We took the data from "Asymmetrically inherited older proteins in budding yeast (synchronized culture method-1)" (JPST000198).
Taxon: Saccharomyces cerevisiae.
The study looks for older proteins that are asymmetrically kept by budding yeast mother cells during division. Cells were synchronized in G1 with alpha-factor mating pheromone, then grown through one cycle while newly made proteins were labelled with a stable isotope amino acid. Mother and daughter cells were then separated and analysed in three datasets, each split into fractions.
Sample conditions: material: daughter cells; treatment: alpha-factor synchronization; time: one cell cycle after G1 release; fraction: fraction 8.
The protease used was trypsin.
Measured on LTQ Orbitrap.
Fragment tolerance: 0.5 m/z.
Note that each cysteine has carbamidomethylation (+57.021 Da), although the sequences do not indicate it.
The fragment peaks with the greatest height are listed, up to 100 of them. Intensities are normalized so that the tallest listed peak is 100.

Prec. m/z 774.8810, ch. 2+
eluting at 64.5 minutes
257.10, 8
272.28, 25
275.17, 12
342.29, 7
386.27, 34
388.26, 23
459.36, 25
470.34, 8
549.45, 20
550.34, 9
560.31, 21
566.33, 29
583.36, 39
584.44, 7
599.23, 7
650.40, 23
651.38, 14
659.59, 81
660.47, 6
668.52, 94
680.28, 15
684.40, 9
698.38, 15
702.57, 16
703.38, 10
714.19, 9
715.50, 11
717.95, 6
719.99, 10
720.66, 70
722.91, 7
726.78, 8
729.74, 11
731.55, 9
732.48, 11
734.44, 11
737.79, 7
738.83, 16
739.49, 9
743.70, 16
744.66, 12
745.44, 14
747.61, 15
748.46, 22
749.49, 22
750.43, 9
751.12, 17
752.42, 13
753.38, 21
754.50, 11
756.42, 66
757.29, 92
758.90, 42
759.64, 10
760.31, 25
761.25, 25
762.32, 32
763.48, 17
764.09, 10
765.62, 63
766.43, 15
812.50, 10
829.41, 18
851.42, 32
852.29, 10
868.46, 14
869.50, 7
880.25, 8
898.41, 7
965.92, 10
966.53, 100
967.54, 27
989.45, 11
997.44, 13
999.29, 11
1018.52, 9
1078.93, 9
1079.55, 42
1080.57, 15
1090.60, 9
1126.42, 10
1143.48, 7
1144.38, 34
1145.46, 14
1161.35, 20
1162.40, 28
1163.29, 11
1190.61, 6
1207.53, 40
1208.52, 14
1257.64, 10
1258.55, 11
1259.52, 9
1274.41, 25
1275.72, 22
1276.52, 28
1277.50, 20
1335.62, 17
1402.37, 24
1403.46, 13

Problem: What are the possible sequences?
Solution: NVQQLDMCTALQK
Probability correct: 0.99
Could also be: none found

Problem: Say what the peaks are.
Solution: 275.17: y2+; 388.26: y3+; 459.36: y4+; 560.31: y5+; 720.66: y6+; 851.42: y7+; 966.53: y8+; 1079.55: y9+; 1207.53: y10+; 1335.62: y11+; 668.52: y11++; 717.95: y12++; 342.29: b3+; 470.34: b4+; 583.36: b5+; 698.38: b6+; 829.41: b7+; 989.45: b8+; 1090.60: b9+; 1161.35: b10+; 1274.41: b11+; 257.10: y2-H2O+; 1190.61: y10-NH3+; 566.33: b5-NH3+; 680.28: b6-H2O+; 1143.48: b10-H2O+; 1257.64: b11-NH3+; 765.62: p-H2O++; 584.44: b5+ 13C; 852.29: y7+ 13C; 967.54: y8+ 13C; 1080.57: y9+ 13C; 1208.52: y10+ 13C

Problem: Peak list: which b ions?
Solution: b3, b4, b5, b6, b7, b8, b9, b10 and b11.